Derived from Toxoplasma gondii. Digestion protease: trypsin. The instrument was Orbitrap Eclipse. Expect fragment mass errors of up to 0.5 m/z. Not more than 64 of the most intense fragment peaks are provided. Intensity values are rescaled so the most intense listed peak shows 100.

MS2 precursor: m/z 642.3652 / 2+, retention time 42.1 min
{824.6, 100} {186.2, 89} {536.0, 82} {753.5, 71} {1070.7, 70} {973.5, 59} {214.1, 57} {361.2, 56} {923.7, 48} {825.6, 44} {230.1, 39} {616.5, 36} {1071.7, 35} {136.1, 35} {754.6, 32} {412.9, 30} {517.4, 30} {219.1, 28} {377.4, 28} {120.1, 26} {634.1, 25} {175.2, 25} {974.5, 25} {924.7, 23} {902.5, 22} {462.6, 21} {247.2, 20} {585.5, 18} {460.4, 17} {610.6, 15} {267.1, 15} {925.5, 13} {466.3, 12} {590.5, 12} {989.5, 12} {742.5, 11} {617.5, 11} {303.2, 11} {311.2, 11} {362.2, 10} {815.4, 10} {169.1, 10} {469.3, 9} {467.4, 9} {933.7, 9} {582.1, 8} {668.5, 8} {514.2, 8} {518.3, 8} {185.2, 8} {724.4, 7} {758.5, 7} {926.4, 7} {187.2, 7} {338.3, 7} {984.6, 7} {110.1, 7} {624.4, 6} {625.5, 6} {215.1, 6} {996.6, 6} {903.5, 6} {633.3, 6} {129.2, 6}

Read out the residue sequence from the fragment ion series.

The 2+ precursor ion, m/z 642.3652, has neutral mass 1282.716 Da.

y series (read from the C-terminus; start 19.018, water plus a proton):
y1 175.2: +156.2 = R
y ion 517.4: +342.2 = possibly R + W (order not shown)
y ion 616.5: +99.1 = V
y ion 753.5: +137.0 = H
y ion 824.6: +71.1 = A
y ion 923.7: +99.1 = V
y ion 1070.7: +147.0 = F
Last y ion to whole peptide (MH+): 213.0 = possibly G + R, or N + V (order not shown)

b ions: N-terminus first, starting mass one proton (1.007):
b2 214.1: +213.1 = possibly G + R, or N + V (order not shown)
b3 361.2: +147.1 = F
b4 460.4: +99.2 = V
b6 668.5: +208.1 = possibly A + H (order not shown)
b ion 996.6: +328.1 = an unresolved gap
Last b ion to whole peptide (MH+, less water): 269.1 = possibly L/I + R (order not shown)

Joining the ladders at b 996.6 and y 517.4: 229.3 = possibly D + N, or K/Q + T (order not shown)
Joining the ladders at b 996.6 and y 175.2: 112.9 = L/I

So far the sequence reads <gap 213.1>FVAHV<gap 229.3>LR, with masses in place of the unread parts. I and L are not distinguished.

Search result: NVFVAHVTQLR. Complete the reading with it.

213.1: NV, 213.111 by calculation
229.3: TQ, 229.106 by calculation
Its calculated mass is 1282.715 Da, and the precursor gives 1282.716.

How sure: very strong, 99%
Fragment matches: 110.1 [Imm-H]; 120.1 [Imm-F]; 175.2 [y1]; 186.2 [a2]; 214.1 [b2]; 361.2 [b3]; 362.2 [b3 13C]; 377.4 [y6 2+]; 412.9 [y7 2+]; 460.4 [b4]; 462.6 [y8 2+]; 514.2 [b5-NH3]; 517.4 [y4]; 518.3 [y4 13C]; 536.0 [y9 2+]; 585.5 [y10 2+]; 616.5 [y5]; 617.5 [y5 13C]; 668.5 [b6]; 753.5 [y6]; 754.6 [y6 13C]; 824.6 [y7]; 825.6 [y7 13C]; 923.7 [y8]; 924.7 [y8 13C]; 996.6 [b9]; 1070.7 [y9]; 1071.7 [y9 13C]